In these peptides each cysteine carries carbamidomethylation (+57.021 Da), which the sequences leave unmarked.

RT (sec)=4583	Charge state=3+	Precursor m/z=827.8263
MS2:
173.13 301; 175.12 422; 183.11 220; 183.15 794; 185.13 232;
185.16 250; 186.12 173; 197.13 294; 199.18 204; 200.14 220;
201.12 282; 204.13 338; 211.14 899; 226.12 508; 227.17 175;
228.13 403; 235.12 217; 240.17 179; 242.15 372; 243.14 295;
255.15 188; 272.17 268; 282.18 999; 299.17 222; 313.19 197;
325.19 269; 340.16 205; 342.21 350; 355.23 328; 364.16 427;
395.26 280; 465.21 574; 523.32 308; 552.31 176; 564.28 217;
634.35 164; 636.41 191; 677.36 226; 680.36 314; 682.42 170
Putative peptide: AK(carb)VLNLNIFLPLALQLLVTCGK
Chance of being right: 0.35
Observed mass: 2480.457 Da
Marked peaks: {"y2-H2O": 186.12, "y2": 204.13, "b2-NH3": 226.12, "b2": 243.14, "internal PLA": 282.18, "internal ALQ": 313.19, "b3-NH3": 325.19, "b3": 342.21, "internal LQL": 355.23, "y3": 364.16, "internal LPLA": 395.26, "y4": 465.21, "internal PLALQ": 523.32, "b5-NH3": 552.31, "y5": 564.28, "internal PLALQL": 636.41, "y6": 677.36, "b6": 682.42}

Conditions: The protein sample was treated with trypsin for digestion. The peptide ions were fragmented by HCD.